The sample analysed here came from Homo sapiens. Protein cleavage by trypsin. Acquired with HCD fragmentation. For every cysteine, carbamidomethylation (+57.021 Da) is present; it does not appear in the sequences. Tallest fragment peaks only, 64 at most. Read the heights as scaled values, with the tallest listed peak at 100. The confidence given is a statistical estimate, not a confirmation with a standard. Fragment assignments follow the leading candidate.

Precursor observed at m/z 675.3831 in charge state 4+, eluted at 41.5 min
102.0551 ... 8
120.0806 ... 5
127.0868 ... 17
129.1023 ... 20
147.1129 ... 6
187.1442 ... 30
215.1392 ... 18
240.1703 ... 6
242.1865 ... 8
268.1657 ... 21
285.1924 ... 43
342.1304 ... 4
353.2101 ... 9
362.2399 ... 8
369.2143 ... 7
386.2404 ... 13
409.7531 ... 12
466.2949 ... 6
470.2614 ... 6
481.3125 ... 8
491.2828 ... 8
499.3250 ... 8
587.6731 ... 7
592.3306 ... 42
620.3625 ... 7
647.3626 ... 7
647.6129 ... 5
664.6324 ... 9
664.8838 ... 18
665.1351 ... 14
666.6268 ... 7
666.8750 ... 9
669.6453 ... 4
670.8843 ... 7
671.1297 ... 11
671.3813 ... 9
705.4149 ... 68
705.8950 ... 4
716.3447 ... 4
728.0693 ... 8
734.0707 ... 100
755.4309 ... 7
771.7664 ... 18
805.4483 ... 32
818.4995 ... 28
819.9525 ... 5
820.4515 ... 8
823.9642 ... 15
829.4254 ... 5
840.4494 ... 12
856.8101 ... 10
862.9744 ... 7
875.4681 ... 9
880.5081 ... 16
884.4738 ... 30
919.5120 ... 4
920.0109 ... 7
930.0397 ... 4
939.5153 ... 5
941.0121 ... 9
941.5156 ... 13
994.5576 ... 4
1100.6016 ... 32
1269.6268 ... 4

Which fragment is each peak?
147.1129: y(1), 362.2399: y(3), 491.2828: y(4), 592.3306: y(5), 705.4149: y(6), 353.2101: y(6)++, 818.4995: y(7), 409.7531: y(7)++, 466.2949: y(8)++, 823.9642: y(14)++, 880.5081: y(15)++, 930.0397: y(16)++, 620.3625: y(16)+++, 994.5576: y(17)++, 1100.6016: y(19)++, 734.0707: y(19)+++, 771.7664: y(20)+++, 805.4483: y(21)+++, 285.1924: b(2), 386.2404: b(3), 499.3250: b(4), 840.4494: b(7), 939.5153: b(8), 470.2614: b(8)++, 705.8950: b(12)++, 755.4309: b(13)++, 819.9525: b(14)++, 884.4738: b(15)++, 941.0121: b(16)++, 268.1657: b(2)-NH3, 369.2143: b(3)-NH3, 481.3125: b(4)-H2O, 875.4681: b(15)-H2O++, 129.1023: a(1), 670.8843: prec-H2O++++, 671.1297: prec-NH3++++, 187.1442: internal-TL-CO, 215.1392: internal-TL, 342.1304: internal-PDE, 102.0551: Imm-E, 671.3813: prec-NH3++++ 13C, 820.4515: b(14)++ 13C, 941.5156: b(16)++ 13C

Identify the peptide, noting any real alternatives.
[Carbamyl]-LKTLPDEVLTKEVEELILTESKK - 99%

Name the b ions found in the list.
b2, b3, b4, b7, b8, b12, b13, b14, b15 and b16.